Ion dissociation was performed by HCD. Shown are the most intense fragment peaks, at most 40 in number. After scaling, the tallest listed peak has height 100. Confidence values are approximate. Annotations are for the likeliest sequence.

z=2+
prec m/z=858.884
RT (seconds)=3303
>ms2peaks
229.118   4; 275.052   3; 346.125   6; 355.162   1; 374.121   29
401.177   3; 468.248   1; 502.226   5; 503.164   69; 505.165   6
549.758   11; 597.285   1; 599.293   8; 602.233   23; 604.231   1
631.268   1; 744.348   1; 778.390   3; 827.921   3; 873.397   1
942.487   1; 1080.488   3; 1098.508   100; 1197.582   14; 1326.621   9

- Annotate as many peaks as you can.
  401.177 [y4+], 502.226 [y5+ +T], 631.268 [y6+ +E], 744.348 [y7+ +L], 873.397 [y8+ +E], 1098.508 [y10+ +PQ], 549.758 [y10++], 1197.582 [y11+ +V], 599.293 [y11++], 1326.621 [y12+ +E], 1080.488 [y10-H2O+], 229.118 [VE internal], 355.162 [PQE internal], 468.248 [PQEL internal], 597.285 [PQELE internal]

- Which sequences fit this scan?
  C[Carbamidomethyl]MVEVPQELETSTGH (high)

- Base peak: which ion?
  The signal at m/z 1098.508 is annotated y10+: the last 10 residues (PQELETSTGH), charge 1+.

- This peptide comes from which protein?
  Leucine-rich repeat flightless-interacting protein 1 (LRRFIP1, Q32MZ4), residues 456 to 470.

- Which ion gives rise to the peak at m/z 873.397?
  Assignment for m/z 873.397: y8+, i.e. the last 8 residues (ELETSTGH), charge 1+.

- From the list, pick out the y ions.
  y4, y5, y6, y7, y8, y10, y11 and y12.